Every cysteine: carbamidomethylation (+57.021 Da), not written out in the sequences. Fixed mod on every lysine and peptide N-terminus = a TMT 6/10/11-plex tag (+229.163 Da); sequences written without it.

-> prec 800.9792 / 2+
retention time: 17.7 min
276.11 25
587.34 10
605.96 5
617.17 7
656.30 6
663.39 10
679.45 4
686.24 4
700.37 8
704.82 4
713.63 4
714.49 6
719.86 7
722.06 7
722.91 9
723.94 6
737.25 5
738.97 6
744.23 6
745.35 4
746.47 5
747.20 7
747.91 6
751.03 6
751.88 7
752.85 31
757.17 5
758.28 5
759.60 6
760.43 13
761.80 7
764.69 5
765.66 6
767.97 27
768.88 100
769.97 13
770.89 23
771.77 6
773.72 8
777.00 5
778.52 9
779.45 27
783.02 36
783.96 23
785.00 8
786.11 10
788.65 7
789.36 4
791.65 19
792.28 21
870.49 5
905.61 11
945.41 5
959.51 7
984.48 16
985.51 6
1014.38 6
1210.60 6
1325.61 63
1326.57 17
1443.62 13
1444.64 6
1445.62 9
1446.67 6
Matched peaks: b8 (1325.61), y2 (276.11), prec-H2O++ (791.65), b8 13C (1326.57), b5 (984.48), b8++ (663.39), b1 (587.34), b2 (700.37), y5 (617.17), b5 13C (985.51), b7 (1210.60), y9 (1014.38), b4 (870.49)
Possible peptides:
1. KIVANPEDTR	95%
Theoretical neutral mass: 1599.9350 Da
Precursor mass error: +5.5 ppm
Intensity explained: 26%
Bond coverage: 6 of 9
Protein: Small ribosomal subunit protein uS15m (MRPS15, P82914)
Taxon: Homo sapiens
Neutral mass: 1599.944 Da
Stretches of unproven order: V3-A4, P6-E7, T9-R10

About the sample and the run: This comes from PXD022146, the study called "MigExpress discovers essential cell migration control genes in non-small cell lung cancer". The analysed material came from Homo sapiens. Recorded for this sample: material: cultured cells (cell lysate); medium: RPMI with 10% FBS. The protein sample was treated with trypsin for digestion. Which instrument and fragmentation? Orbitrap Fusion Lumos and CID. Expect fragment mass errors of up to 0.5 m/z.